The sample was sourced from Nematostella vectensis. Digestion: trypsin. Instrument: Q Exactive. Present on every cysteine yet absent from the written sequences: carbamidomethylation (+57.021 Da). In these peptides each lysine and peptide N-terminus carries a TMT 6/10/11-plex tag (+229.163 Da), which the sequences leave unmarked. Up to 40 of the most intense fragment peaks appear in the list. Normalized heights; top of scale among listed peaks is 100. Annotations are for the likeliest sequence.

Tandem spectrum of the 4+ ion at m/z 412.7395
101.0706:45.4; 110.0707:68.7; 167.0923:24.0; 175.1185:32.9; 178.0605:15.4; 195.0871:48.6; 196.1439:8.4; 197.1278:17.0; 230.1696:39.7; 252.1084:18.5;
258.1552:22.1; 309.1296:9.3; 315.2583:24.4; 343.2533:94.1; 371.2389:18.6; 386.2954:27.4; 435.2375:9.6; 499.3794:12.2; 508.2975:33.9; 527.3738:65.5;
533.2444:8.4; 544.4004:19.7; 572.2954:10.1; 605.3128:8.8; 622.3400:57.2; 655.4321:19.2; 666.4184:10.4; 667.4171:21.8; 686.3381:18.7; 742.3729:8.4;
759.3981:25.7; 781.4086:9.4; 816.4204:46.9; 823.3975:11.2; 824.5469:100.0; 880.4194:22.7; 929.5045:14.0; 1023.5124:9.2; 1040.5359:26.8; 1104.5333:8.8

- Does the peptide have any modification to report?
  Yes, it carries oxidation on M11.

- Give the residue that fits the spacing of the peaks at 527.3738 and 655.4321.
  For a gap of 128.0583, the match is glutamine (Q), with residue mass 128.0586.

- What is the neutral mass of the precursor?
  1646.929 Da, i.e. (m/z − 1.00728) × 4.

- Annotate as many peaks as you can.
  y1 175.1185, y3 435.2375, y4 572.2954, y5 686.3381, y6 823.3975, y7 880.4194, b1 343.2533, b3 527.3738, b4 655.4321, y2-CH4SO 258.1552, y3-CH4SO 371.2389, y4-CH4SO 508.2975, y5-CH4SO 622.3400, y6-CH4SO 759.3981, y7-CH4SO 816.4204, y8-CH4SO 929.5045, y9-NH3 1104.5333, a1 315.2583, a2 386.2954, a3 499.3794, int. GHN 309.1296, imm Q 101.0706, imm H 110.0707, cleaved tag 230.1696

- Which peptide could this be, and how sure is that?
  {"LALQIGHNHLM[Oxidation]R": "99%"}

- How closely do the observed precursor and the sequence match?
  theoretical_mz=412.7383; error=+2.9 ppm.

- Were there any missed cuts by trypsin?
  Zero.